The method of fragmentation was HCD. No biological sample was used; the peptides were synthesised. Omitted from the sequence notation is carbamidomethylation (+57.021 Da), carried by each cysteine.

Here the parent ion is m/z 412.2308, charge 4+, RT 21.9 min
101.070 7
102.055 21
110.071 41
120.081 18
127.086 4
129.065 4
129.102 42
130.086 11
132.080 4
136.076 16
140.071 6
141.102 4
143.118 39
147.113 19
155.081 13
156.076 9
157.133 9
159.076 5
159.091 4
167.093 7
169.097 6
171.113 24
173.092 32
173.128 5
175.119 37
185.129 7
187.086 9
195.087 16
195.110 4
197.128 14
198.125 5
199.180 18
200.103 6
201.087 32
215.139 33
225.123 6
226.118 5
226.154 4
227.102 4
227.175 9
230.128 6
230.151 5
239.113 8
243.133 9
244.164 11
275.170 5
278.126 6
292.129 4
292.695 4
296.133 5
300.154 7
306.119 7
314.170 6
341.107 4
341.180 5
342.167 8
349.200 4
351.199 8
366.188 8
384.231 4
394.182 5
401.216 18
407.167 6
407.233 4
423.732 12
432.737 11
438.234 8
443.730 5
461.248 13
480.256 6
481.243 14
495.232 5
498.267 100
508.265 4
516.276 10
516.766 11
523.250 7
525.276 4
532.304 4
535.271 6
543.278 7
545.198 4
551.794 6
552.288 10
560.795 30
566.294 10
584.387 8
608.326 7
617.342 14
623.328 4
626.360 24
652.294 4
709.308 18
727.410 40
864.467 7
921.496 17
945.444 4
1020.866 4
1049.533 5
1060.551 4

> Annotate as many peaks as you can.
175.119 → y1
401.216 → y3
498.267 → y4
626.360 → y5
727.410 → y6
864.467 → y7
432.737 → y7++
921.496 → y8
461.248 → y8++
525.276 → y9++
560.795 → y10++
617.342 → y11++
516.276 → y14+++
171.113 → b2
300.154 → b3
480.256 → y4-H2O
481.243 → y4-NH3
423.732 → y7-H2O++
516.766 → y9-NH3++
551.794 → y10-H2O++
552.288 → y10-NH3++
143.118 → a2
157.133 → internal-LA-CO
167.093 → internal-GH-CO
173.092 → internal-AE-CO
185.129 → internal-LA
195.087 → internal-GH
199.180 → internal-LL-CO
200.103 → internal-AQ
201.087 → internal-AE
215.139 → internal-EL-CO
225.123 → internal-EL-H2O
226.154 → internal-KP
227.102 → internal-PE
227.175 → internal-LL
230.151 → internal-TK
239.113 → internal-HT
243.133 → internal-EL
278.126 → internal-GHT-H2O
296.133 → internal-GHT
314.170 → internal-AEL
394.182 → internal-AQGH
101.070 → imm(Q)
102.055 → imm(E)
110.071 → imm(H)

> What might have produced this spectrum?
#1 VAELLAQGHTKPPER - 0.99

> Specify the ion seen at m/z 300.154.
That peak, m/z 300.154, is b3: the first 3 residues (VAE), charge 1+.

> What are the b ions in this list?
b2 and b3.